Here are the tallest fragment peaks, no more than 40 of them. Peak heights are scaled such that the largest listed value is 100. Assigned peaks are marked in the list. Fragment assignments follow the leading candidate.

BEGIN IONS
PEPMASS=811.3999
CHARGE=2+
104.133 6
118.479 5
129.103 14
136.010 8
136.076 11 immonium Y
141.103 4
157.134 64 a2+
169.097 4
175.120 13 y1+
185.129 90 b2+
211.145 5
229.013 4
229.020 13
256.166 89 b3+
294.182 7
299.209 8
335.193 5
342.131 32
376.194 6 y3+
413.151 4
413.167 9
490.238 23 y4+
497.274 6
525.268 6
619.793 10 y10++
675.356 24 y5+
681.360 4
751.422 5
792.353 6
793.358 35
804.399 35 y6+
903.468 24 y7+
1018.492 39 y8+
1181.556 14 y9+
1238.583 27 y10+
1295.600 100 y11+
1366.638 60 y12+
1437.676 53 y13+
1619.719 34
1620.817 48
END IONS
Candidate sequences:
  ALAAGGYDVEK(cam)NNSR [probable]
Mods: carbamidomethylation on K11
Chemical formula: C67H108N22O25
Monoisotopic mass: 1620.7856 Da
Precursor mass error: -0.2 ppm
Bonds covered: 12 of 14
Neutral mass: 1620.785 Da

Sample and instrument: The sample comes from Mus musculus. The protein sample was treated with trypsin for digestion. For these measurements the instrument was Q Exactive HF. The peak lists were processed by MaxQuant, which moves fragments of known charge to their 1+ m/z.